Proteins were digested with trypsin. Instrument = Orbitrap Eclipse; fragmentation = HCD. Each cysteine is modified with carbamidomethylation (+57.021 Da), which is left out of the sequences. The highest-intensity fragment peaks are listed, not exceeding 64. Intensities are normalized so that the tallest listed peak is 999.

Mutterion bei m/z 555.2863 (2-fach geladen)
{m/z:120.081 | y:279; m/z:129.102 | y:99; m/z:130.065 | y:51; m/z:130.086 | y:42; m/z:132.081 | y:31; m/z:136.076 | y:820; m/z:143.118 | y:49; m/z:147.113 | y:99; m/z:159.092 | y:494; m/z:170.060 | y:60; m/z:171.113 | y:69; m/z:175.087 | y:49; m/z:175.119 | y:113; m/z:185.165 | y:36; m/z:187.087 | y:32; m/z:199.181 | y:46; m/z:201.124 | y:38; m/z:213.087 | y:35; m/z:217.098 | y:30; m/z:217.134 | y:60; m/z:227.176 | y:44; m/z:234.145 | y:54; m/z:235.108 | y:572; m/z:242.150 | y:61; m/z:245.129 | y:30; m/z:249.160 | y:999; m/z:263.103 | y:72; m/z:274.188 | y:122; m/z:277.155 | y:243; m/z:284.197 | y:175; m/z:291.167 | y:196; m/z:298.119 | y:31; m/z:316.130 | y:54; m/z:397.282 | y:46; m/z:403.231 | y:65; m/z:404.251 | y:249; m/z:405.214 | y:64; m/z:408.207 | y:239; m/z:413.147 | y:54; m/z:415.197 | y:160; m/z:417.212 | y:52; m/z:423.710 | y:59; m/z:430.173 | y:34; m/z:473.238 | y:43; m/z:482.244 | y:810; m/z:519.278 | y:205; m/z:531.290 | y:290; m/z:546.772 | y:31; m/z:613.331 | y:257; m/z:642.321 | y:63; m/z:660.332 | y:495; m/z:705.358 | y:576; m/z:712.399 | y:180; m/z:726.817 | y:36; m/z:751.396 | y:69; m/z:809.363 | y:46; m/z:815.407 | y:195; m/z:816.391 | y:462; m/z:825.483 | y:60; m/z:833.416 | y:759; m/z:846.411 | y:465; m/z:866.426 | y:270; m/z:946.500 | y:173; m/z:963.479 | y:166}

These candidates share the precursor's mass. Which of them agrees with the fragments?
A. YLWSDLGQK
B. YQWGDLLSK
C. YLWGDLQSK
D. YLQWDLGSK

Choose D, YLQWDLGSK. How many b and y ions match? 5 for A, 3 for B, 6 for C and 11 for D.

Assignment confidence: 0.99
Ions assigned:
y1-H2O: 129.102
y1-NH3: 130.086
immonium Y: 136.076
internal LG-CO: 143.118
y1: 147.113
immonium W: 159.092
internal LG: 171.113
y2: 234.145
internal LQ: 242.150
a2: 249.160
b2: 277.155
y3: 291.167
y4: 404.251
b3: 405.214
y7-H2O(2+): 408.207
internal WDL: 415.197
y7(2+): 417.212
internal QWD: 430.173
y5: 519.278
p-NH3(2+): 546.772
y6: 705.358
y7-H2O: 815.407
y7-NH3: 816.391
y7: 833.416
y8: 946.500
Likely co-fragmented peptide: DFWEQEVR, 2+, precursor 554.76. Ions: y1 175.119, b2 263.103, y2 274.188, y3 403.231, y4 531.290, y5 660.332, y6 846.411